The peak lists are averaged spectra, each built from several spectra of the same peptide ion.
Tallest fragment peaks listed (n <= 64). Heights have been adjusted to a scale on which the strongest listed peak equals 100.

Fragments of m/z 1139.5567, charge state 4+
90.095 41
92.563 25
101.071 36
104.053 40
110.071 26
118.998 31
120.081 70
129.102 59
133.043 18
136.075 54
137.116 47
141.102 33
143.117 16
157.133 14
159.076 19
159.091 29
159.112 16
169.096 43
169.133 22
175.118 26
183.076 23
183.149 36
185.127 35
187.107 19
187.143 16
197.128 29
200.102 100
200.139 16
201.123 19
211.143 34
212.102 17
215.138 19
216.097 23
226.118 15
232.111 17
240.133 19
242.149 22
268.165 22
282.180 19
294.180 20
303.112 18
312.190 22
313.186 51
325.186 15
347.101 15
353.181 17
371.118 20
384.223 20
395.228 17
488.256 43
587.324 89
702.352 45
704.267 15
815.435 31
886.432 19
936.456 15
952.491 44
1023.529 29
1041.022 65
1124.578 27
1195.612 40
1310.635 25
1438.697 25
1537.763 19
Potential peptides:
- AQLASMGLNTASVAGMNLLADDAC[+57.0215]VPLTTMVQDATAHLDVGQQR: 90%
Elemental formula: C189H316N56O66S4
Monoisotopic mass: 4554.1975 Da
Species: Escherichia coli
Peak identities:
90.095 41 unassigned
92.563 25 unassigned
101.071 36 immonium Q
104.053 40 immonium M
110.071 26 immonium H
118.998 31 unassigned
120.081 70 unassigned
129.102 59 unassigned
133.043 18 immonium C(cam)
136.075 54 unassigned
137.116 47 unassigned
141.102 33 unassigned
143.117 16 unassigned
157.133 14 LA-CO internal
159.076 19 AS internal
159.091 29 unassigned
159.112 16 SV-CO internal
169.096 43 SV-H2O internal
169.133 22 VP-CO internal
175.118 26 y1
183.076 23 b2-NH3
183.149 36 PL-CO internal
185.127 35 LA internal
187.107 19 SV internal
187.143 16 LT-CO internal
197.128 29 VP internal
200.102 100 b2
200.139 16 unassigned
201.123 19 unassigned
211.143 34 PL internal
212.102 17 unassigned
215.138 19 LT internal
216.097 23 NT internal
226.118 15 unassigned
232.111 17 unassigned
240.133 19 unassigned
242.149 22 QL internal
268.165 22 unassigned
282.180 19 unassigned
294.180 20 PLT-H2O internal
303.112 18 GMN internal
312.190 22 PLT internal
313.186 51 b3
325.186 15 unassigned
347.101 15 DAC[+57.0215] internal
353.181 17 unassigned
371.118 20 unassigned
384.223 20 b4
395.228 17 unassigned
488.256 43 y4
587.324 89 y5
702.352 45 y6
704.267 15 unassigned
815.435 31 y7
886.432 19 unassigned
936.456 15 unassigned
952.491 44 y8
1023.529 29 y9
1041.022 65 y19^2
1124.578 27 y10
1195.612 40 y11
1310.635 25 y12
1438.697 25 y13
1537.763 19 y14

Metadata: Material from Escherichia coli was analysed. Acquired with HCD fragmentation.